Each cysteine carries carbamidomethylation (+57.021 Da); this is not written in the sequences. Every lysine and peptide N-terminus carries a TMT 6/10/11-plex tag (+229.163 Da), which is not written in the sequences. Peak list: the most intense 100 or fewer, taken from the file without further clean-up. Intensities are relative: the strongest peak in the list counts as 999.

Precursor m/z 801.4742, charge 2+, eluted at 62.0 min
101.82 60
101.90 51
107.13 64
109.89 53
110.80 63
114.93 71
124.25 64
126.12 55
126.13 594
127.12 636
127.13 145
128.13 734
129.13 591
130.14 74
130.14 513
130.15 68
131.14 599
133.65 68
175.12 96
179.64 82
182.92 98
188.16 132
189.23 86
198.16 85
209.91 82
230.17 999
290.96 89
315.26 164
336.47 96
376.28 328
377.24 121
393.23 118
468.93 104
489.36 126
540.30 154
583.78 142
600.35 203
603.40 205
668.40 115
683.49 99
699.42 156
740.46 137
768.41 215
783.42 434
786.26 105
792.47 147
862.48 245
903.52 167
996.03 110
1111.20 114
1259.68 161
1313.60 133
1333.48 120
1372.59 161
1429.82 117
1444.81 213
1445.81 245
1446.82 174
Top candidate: IGAEVYHNLK
Confidence: 0.99
Chemical formula: C68[13C]8H122N16[15N]2O19
Mass error: -0.3 ppm
Explained intensity: 62%
Cleavages seen: 7 of 9
Species: Felis catus
Order taken from the database: G2-E4
Interpreted peaks: 126.12 reporter, 126.13 reporter, 127.12 reporter, 127.13 reporter, 128.13 reporter, 129.13 reporter, 130.14 reporter, 130.14 reporter, 130.15 reporter, 131.14 reporter, 230.17 whole tag, 315.26 a1, 376.28 y1, 489.36 y2, 600.35 b4, 603.40 y3, 699.42 b5, 740.46 y4, 792.47 precursor-18^2+, 862.48 b6, 903.52 y5, 1259.68 y9

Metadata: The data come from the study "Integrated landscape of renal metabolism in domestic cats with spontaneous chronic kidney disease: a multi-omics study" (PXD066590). Organism: Felis catus. Sample conditions: material: kidney cortex. Protein digestion was performed with trypsin. Data acquired on Orbitrap Fusion Lumos.